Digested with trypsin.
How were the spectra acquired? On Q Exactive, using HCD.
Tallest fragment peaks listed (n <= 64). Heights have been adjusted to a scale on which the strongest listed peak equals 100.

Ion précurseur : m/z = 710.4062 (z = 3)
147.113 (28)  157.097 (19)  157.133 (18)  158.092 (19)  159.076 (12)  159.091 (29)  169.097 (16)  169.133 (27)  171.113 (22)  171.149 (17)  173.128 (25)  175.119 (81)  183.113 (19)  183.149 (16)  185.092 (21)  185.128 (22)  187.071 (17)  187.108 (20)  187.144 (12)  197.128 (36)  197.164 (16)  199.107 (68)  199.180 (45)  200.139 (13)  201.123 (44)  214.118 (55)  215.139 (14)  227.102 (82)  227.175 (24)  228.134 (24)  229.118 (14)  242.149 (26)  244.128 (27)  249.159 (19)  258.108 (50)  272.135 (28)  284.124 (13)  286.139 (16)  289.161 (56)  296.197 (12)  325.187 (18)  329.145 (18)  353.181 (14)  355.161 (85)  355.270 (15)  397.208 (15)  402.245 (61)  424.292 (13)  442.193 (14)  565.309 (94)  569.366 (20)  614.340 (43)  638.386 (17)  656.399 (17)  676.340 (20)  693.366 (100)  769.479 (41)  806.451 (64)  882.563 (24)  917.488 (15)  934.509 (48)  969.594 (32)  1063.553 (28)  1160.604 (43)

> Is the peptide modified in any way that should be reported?
No modifications to list.

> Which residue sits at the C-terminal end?
R, that is, arginine.

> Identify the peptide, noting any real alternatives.
KLIDVSLLSPEQLQYLNR
Conf.: almost certain

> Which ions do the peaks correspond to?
{"y1": 175.119, "y2": 289.161, "y3": 402.245, "y4": 565.309, "y5": 693.366, "y6": 806.451, "y7": 934.509, "y8": 1063.553, "y9": 1160.604, "b3": 355.270, "b5": 569.366, "b6": 656.399, "b7": 769.479, "b8": 882.563, "b9": 969.594, "y1-NH3": 158.092, "y2-NH3": 272.135, "y5-NH3": 676.340, "y7-NH3": 917.488, "b3-H2O^2+": 169.133, "b6-H2O": 638.386, "SP-CO internal": 157.097, "VS-H2O internal": 169.097, "SL-CO internal": 173.128, "SL-H2O internal": 183.113, "SP internal": 185.092, "VS internal": 187.108, "PE-CO internal": 199.107, "LI-CO internal": 199.180, "LN-CO internal": 200.139, "SL internal": 201.123, "PE internal": 227.102, "LI internal": 227.175, "LN internal": 228.134, "ID internal": 229.118, "QL internal": 242.149, "EQ internal": 258.108, "PEQ internal": 355.161, "SPEQ internal": 442.193}